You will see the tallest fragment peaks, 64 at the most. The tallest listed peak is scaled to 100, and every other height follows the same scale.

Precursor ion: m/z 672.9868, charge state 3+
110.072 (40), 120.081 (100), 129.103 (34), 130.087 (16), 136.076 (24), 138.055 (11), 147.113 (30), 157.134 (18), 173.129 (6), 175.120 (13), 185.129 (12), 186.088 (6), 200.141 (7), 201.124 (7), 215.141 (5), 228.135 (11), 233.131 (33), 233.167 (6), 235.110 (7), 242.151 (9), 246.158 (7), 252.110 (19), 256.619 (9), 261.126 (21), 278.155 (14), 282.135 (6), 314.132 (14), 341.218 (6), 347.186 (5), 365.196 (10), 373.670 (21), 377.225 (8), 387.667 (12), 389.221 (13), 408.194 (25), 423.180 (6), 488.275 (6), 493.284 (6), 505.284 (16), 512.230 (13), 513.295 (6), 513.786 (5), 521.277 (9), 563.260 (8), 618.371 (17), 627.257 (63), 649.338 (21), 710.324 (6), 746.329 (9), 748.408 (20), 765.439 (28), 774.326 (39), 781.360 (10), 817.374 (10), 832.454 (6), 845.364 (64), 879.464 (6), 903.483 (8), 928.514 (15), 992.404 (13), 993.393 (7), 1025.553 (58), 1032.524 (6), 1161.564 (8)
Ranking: {"HNIM[Oxidation]DFAM[Oxidation]PYFIQVMK": "secure"}
Mods: oxidation on M4 and oxidation on M8 | Theoretical neutral mass: 2015.9307 Da | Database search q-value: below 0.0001 | Species: Homo sapiens | Precursor neutral mass: 2015.939 Da
Peaks accounted for:
| m/z | ion |
|---|---|
| 120.081 | Imm-F |
| 845.364 | b7 |
| 627.257 | b5 |
| 1025.553 | y8 |
| 110.072 | Imm-H |
| 774.326 | b6 |
| 129.103 | y1-H2O |
| 147.113 | y1 |
| 765.439 | y6 |
| 408.194 | int. PYF |
| 136.076 | Imm-Y |
| 649.338 | int. PYFIQ |
| 261.126 | y2-NH3 |
| 748.408 | y6-NH3 |
| 252.110 | b2 |
| 618.371 | y5 |
| 130.087 | y1-NH3 |
| 505.284 | y4 |
| 278.155 | y2 |
| 314.132 | b5²⁺ |
| 512.230 | b4 |
| 992.404 | b8 |
| 389.221 | int. FIQ |
| 387.667 | b6²⁺ |
| 228.135 | int. NI |
| 817.374 | a7 |
| 365.196 | b3 |
| 746.329 | a6 |
| 521.277 | int. PYFI |
| 242.151 | int. IQ |
| 256.619 | b4²⁺ |
| 563.260 | b5-CH4SO |
| 377.225 | y3 |
| 200.141 | int. NI-CO |
| 710.324 | b6-CH4SO |
| 423.180 | b7²⁺ |
| 341.218 | int. IQV |
| 347.186 | b3-H2O |

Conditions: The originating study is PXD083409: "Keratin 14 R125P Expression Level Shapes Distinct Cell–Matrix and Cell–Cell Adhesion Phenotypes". The sample was sourced from Homo sapiens. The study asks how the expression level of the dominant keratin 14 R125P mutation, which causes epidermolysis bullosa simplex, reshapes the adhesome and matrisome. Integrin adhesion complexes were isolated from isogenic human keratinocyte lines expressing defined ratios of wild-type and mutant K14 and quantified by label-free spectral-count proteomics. Digested with trypsin. Analysis was carried out on Q Exactive HF.